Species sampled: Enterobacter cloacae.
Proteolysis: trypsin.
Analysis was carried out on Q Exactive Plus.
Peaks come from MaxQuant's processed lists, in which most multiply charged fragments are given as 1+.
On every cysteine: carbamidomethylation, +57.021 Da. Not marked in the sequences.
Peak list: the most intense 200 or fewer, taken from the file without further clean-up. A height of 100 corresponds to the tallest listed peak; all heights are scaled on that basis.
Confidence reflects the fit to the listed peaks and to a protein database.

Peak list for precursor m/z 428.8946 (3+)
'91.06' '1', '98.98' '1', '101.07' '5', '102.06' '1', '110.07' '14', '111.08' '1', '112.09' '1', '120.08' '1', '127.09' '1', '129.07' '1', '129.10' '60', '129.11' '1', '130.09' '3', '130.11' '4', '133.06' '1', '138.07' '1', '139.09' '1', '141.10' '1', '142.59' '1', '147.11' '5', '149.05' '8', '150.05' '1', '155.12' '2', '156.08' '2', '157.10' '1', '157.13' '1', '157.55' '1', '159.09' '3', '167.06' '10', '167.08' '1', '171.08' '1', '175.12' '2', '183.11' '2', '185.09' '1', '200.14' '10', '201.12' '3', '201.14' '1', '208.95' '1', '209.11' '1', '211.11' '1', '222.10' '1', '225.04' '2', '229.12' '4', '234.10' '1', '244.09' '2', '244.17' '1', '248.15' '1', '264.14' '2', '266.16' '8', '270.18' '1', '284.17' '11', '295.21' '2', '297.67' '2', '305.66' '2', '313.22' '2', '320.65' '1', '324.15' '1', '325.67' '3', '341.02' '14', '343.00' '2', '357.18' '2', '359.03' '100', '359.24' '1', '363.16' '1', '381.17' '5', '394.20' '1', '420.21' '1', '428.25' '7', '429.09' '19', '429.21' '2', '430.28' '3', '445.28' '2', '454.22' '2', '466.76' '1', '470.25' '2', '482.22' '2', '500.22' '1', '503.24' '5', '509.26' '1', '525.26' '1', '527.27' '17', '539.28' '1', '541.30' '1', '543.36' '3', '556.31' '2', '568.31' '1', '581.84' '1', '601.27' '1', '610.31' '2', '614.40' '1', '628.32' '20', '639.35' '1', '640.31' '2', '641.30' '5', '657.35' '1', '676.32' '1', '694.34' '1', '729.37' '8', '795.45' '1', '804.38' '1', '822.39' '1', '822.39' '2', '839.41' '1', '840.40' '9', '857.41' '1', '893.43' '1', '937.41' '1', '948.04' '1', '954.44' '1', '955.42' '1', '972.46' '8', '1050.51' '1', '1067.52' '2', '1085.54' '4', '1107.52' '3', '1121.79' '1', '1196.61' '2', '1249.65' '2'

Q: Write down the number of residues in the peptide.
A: 11 residues in total.

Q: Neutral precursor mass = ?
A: The value is 1283.662 Da, the product of (m/z − 1.00728) and 3.

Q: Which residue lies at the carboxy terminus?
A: It is lysine (K).

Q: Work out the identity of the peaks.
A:
y1 +K	147.11
y2 +H	284.17
y2++	142.59
y3 +W	470.25
y4 +G	527.27
y4++	264.14
y5 +T	628.32
y6 +T	729.37
y8 +DQ	972.46
y9 +I	1085.54
b2 +AK	200.14
b3 +I	313.22
b5 +DQ	556.31
b6 +T	657.35
y1-H2O	129.10
y1-NH3	130.09
y2-H2O	266.16
y5-H2O	610.31
y7-H2O	839.41
y7-NH3	840.40
y7-H2O++	420.21
y8-H2O	954.44
y8-NH3	955.42
y9-H2O	1067.52
y10-NH3	1196.61
b2-NH3	183.11
b3-H2O	295.21
b5-NH3	539.28
b6-H2O	639.35
internal IDQ	357.18
internal GWH	381.17
internal TGWH	482.22
imm Q	101.07
imm H	110.07
imm W	159.09
imm H isotope	111.08
y1-H2O isotope	130.11
b2 isotope	201.14

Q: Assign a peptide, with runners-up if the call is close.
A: AKIDQTTGWHK
ID confidence: high, 99%
Could also be: none close